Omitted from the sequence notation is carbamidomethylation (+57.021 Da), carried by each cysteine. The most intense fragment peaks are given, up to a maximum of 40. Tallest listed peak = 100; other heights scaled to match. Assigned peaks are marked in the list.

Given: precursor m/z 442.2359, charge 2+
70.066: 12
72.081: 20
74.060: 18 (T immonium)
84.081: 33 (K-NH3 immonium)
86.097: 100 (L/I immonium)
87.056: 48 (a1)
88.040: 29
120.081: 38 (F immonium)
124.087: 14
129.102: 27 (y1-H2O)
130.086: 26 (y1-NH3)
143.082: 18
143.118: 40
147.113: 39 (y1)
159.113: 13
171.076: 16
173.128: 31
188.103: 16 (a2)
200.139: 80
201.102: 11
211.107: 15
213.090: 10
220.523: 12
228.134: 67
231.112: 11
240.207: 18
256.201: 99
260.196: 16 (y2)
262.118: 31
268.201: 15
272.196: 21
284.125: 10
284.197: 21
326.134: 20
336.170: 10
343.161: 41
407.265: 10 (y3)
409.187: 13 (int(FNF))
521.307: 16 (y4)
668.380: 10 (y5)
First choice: NTFNFLK
Estimated probability: 98%
Molecular formula: C42H62N10O11
Intensity explained: 37%
Cleavages seen: 5 of 6
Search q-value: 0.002
Source protein: Parasite-infected erythrocyte surface protein (PF3D7_0501200, Q8I488)
Location: 57-63
Measured neutral mass: 882.457 Da
Residues whose order the peaks leave open: N1-T2

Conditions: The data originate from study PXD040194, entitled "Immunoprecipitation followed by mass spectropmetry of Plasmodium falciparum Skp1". The biological source of the sample is Plasmodium falciparum 3D7. Digestion enzyme: trypsin. Spectra from Q Exactive HF, fragmentation method HCD.